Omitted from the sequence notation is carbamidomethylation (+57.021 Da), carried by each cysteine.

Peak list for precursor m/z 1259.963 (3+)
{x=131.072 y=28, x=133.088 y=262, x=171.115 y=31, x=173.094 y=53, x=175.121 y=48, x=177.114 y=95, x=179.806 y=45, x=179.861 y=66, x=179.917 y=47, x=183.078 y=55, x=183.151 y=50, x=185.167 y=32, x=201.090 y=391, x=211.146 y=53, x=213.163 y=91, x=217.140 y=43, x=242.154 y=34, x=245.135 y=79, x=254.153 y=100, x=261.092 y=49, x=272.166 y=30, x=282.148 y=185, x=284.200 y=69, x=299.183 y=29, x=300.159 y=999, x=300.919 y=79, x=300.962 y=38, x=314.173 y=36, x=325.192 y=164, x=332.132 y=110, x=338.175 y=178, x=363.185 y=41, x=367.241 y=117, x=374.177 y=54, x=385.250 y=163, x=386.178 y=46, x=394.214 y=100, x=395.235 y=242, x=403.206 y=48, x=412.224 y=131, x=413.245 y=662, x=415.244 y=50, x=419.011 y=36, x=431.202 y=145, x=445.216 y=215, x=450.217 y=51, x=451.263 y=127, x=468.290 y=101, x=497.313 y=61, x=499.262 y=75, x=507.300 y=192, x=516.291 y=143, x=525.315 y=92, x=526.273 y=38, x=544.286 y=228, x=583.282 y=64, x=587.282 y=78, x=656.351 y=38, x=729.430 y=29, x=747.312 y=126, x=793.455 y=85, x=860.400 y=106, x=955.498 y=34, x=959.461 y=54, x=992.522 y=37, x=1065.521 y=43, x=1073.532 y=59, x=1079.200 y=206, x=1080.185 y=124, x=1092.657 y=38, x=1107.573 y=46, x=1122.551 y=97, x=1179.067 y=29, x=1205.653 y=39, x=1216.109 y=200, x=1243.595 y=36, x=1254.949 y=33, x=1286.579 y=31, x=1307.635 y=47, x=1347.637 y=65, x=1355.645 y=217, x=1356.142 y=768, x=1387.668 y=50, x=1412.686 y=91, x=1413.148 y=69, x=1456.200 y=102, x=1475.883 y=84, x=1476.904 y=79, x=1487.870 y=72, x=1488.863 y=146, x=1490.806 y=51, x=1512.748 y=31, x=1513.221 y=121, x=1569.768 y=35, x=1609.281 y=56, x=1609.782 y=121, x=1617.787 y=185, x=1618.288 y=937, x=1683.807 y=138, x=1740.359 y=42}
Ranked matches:
1. EAVLMPLNSIPEQLDQLNKEETYYVICHSGMR (prob. 0.90)
Calculated monoisotopic mass: 3776.8212 Da
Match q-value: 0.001
Protein: Rhodanese-like domain-containing protein (CKN69_03540, A0A5F0MGP4)
Protein positions: 37-68
Organism: Carnobacterium divergens
Order not fixed by the main ion series: E1-A2, P6-S9, P11-Y24, G30-M31
Interpreted peaks: 173.094: a2, 175.121: y1, 183.078: b2-H2O, 201.090: b2, 272.166: a3, 282.148: b3-H2O, 284.200: AVL internal, 300.159: b3, 325.192: PLN internal, 363.185: y3, 385.250: a4, 395.235: b4-H2O, 412.224: PLNS internal, 413.245: b4, 415.244: AVLM internal, 450.217: y4, 516.291: a5, 526.273: b5-H2O, 544.286: b5, 583.282: PEQLD internal, 587.282: y5, 747.312: y6, 860.400: y7, 955.498: b9, 959.461: y8, 1355.645: y22++, 1609.281: y27-NH3++, 1609.782: y27-NH3++ M+1, 1617.787: y27++

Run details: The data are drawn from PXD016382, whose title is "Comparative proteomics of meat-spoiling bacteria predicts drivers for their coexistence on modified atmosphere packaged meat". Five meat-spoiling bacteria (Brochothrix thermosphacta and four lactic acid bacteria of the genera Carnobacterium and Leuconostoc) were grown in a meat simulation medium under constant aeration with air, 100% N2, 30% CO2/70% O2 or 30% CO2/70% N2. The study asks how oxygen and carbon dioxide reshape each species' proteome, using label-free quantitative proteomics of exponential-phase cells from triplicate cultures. The sample: material: bacterial cells; medium: meat simulation medium; time: exponential growth phase. Digestion protease: trypsin. Fragmentation: HCD; instrument: Q Exactive HF-X.